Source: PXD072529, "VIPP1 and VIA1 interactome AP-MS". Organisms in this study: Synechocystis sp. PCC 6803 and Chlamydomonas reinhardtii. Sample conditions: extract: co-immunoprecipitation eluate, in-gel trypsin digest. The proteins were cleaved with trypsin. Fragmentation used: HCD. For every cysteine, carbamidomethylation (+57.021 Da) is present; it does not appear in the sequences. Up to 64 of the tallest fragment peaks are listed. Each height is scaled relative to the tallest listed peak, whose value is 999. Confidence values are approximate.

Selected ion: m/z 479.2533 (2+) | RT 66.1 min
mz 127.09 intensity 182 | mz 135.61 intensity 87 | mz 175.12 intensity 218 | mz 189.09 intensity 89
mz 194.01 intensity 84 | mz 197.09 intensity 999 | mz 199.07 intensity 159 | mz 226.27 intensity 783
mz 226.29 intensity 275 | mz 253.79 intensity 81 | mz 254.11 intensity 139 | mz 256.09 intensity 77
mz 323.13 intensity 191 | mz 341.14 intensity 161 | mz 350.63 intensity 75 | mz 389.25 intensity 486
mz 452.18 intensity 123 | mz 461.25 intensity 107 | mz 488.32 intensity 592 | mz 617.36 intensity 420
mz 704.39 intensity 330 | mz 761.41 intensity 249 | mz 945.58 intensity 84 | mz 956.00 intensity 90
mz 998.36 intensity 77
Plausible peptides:
* VN[Ammonia-loss]GSEVTLR 0.75
Measured neutral mass: 956.492 Da
Marked peaks: y1+ = 175.12; b2+ = 197.09; b3+ = 254.11; b4-H2O+ = 323.13; b4+ = 341.14; y3+ = 389.25; b5-H2O+ = 452.18; y4+ = 488.32; y5+ = 617.36; y6+ = 704.39; y7+ = 761.41